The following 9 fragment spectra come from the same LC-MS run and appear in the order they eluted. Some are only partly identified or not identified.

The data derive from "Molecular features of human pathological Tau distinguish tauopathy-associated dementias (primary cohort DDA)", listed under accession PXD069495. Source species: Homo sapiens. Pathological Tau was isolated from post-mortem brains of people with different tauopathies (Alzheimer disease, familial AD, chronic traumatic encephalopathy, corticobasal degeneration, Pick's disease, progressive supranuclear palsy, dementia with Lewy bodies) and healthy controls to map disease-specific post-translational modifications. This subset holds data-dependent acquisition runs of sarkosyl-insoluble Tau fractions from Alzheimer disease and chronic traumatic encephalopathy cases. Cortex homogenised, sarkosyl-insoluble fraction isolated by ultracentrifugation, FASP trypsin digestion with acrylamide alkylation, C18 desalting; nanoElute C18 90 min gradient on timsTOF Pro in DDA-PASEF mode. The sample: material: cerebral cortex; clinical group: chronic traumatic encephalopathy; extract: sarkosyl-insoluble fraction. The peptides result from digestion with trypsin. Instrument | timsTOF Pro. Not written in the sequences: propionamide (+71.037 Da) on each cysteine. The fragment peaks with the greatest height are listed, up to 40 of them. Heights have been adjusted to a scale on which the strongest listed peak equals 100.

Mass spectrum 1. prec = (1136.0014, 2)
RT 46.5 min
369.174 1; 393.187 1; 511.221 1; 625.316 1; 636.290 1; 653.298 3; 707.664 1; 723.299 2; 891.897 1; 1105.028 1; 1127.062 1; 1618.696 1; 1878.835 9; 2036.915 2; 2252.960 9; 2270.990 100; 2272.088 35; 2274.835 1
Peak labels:
| m/z | ion |
|---|---|
| 723.299 | y6 |
| 1618.696 | y17 |
| 1878.835 | y19 +PY |
| 2036.915 | y21 +SA |
| 653.298 | b6 |
First choice: SFSAPYPTAGGSAGPEACSSAER (prob. 0.60); alternatively something unlisted (prob. 0.40)

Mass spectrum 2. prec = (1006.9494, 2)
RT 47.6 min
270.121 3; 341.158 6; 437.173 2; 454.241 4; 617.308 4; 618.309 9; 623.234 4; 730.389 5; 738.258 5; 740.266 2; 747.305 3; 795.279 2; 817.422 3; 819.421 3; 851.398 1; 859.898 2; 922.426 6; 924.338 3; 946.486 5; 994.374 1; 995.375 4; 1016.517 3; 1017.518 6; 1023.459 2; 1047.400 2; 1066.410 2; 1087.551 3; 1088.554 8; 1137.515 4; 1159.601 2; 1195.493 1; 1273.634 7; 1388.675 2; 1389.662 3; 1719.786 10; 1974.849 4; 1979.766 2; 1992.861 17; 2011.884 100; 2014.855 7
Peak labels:
| m/z | ion |
|---|---|
| 922.426 | y8 |
| 1023.459 | y9 +T |
| 1137.515 | y10 +N |
| 747.305 | b7 |
First choice: TADDGCLENTPDTAEFSR (prob. 0.60); alternatively something unlisted (prob. 0.40)

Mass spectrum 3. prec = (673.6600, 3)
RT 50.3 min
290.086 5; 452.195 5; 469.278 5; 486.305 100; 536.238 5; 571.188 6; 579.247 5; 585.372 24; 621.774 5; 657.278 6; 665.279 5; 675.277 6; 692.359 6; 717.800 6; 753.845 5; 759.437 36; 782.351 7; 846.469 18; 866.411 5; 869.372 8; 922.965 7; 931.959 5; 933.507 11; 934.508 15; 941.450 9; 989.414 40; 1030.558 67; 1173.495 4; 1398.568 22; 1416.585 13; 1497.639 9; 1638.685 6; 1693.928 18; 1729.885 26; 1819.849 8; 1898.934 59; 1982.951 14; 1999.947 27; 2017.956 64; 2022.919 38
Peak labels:
| m/z | ion |
|---|---|
| 486.305 | y4 |
| 585.372 | y5 +V |
| 759.437 | y7 +SS |
| 846.469 | y8 +S |
| 933.507 | y9 +S |
| 1030.558 | y10 +P |
| 1729.885 | y16 |
| 922.965 | y17^2 +D |
| 290.086 | b2 +CD |
| 989.414 | b8 |
| 1173.495 | b10 +PS |
| 717.800 | b13^2 +SSS |
| 469.278 | y4-NH3 |
| 621.774 | b11-H2O^2 |
| 665.279 | b12-H2O^2 |
| 1416.585 | b13-H2O |
First choice: CDSFLHQSPSSSSVPTLR (prob. 0.90)
Protein's organism: Homo sapiens

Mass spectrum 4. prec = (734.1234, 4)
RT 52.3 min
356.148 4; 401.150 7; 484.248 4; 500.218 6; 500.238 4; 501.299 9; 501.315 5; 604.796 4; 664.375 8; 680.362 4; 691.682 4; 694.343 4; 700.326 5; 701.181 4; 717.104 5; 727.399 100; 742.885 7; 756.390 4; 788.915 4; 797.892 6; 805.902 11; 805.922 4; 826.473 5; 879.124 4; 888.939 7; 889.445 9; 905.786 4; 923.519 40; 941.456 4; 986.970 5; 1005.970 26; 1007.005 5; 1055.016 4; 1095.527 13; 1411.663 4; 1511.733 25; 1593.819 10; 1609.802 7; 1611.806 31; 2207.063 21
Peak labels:
| m/z | ion |
|---|---|
| 501.299 | y4 |
| 727.399 | y6 +PE |
| 826.473 | y7 +V |
| 923.519 | y8 +P |
| 1511.733 | b14 |
| 805.902 | b15^2 +V |
| 941.456 | b17^2 +PC |
| 1005.970 | b18^2 +E |
| 2207.063 | b20 +PV |
| 604.796 | y10-H2O^2 |
| 1095.527 | b20-NH3^2 |
| 356.148 | internal PEE |
| 401.150 | internal PCE |
| 500.218 | internal VPCE |
| 680.362 | internal PVPEEK |
First choice: AKDTSSEEVNLSHIVPCEPVPEEKPK (prob. 0.90)
Protein's organism: Homo sapiens

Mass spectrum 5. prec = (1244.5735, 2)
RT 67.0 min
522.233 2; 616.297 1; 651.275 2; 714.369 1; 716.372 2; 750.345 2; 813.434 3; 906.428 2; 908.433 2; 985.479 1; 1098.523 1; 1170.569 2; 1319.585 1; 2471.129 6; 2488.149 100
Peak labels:
| m/z | ion |
|---|---|
| 522.233 | y4 |
| 651.275 | y5 +E |
| 750.345 | y6 +V |
| 906.428 | y8 +GV |
| 714.369 | b6 |
| 813.434 | b7 +V |
| 985.479 | b9 +GD |
| 1170.569 | b11 +NA |
| 2488.149 | p |
First choice: CPVMLVVGDNAPAEDGVVECNSK (prob. 0.90)
Protein's organism: Homo sapiens

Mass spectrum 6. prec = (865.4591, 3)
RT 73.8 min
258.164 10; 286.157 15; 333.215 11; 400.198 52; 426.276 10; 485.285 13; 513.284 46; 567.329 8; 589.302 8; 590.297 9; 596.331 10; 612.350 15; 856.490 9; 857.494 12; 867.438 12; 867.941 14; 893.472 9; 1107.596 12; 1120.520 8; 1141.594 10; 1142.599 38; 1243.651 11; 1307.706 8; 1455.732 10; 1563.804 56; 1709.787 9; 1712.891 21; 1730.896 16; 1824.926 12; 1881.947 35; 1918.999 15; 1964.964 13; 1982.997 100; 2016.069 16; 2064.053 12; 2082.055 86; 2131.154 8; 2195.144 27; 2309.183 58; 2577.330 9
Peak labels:
| m/z | ion |
|---|---|
| 333.215 | y3 +SVK |
| 856.490 | y8 |
| 1107.596 | y11 +GGH |
| 1307.706 | y13 +SL |
| 1824.926 | y17 |
| 1881.947 | y18 +G |
| 1982.997 | y19 +T |
| 2082.055 | y20 +V |
| 2195.144 | y21 +L |
| 2309.183 | y22 +N |
| 286.157 | b2 +VW |
| 400.198 | b3 +N |
| 513.284 | b4 +L |
| 612.350 | b5 +V |
| 1918.999 | y19-CH4SO |
| 2064.053 | y20-H2O |
| 2131.154 | y21-CH4SO |
| 258.164 | a2 |
| 485.285 | a4 |
First choice: VWNLVTGQEIM(ox)SLGGHPNNVVSVK (prob. 0.90)
Protein's organism: Homo sapiens

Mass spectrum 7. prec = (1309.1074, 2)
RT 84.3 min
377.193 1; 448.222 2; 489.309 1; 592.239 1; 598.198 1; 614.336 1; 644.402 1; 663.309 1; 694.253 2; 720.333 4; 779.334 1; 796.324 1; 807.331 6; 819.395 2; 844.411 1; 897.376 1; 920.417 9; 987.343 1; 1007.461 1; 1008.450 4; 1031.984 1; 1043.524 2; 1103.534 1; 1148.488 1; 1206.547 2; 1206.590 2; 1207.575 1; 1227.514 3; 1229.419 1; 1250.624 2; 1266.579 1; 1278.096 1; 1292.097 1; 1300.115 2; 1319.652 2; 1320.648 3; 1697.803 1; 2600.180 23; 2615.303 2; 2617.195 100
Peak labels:
| m/z | ion |
|---|---|
| 448.222 | y4 |
| 663.309 | y6 +SQ |
| 720.333 | y7 +G |
| 819.395 | y8 +V |
| 1206.547 | y11 +NCV |
| 1319.652 | y12 +L |
| 1697.803 | y16 |
| 694.253 | b6 |
| 807.331 | b7 +L |
| 920.417 | b8 +I |
| 1007.461 | b9 +S |
| 1300.115 | p-H2O^2 |
| 2617.195 | p |
First choice: SQMESMLISGYALNCVVGSQGM(ox)PK (prob. 0.90)
Protein's organism: Homo sapiens

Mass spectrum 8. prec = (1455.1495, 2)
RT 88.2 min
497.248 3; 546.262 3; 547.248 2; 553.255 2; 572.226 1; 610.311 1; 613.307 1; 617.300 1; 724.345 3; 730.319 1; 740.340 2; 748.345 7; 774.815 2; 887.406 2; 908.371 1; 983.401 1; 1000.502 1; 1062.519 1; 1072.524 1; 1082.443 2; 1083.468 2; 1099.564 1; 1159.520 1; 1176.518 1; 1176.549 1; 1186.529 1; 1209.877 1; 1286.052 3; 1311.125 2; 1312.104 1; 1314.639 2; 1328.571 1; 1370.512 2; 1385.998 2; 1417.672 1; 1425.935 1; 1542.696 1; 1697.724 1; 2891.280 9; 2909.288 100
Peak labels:
| m/z | ion |
|---|---|
| 546.262 | y4 |
| 617.300 | y5 +A |
| 983.401 | b10 |
| 1082.443 | b11 +V |
| 908.371 | b9-H2O |
First choice: (pyro)-QEPLGSDSEGVNCLAYDEAIM(ox)AQQDR (prob. 0.60); alternatively something unlisted (prob. 0.40)

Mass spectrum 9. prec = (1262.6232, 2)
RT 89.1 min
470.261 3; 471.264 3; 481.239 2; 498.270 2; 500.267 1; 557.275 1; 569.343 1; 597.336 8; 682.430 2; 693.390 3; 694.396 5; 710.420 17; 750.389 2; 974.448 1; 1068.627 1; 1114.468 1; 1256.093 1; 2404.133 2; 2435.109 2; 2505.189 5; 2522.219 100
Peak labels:
| m/z | ion |
|---|---|
| 750.389 | y6 |
| 1114.468 | b10 |
| 557.275 | b5-H2O |
First choice: VCLTSPDPDDPLSSYINANYIR (prob. 0.60); alternatively something unlisted (prob. 0.40)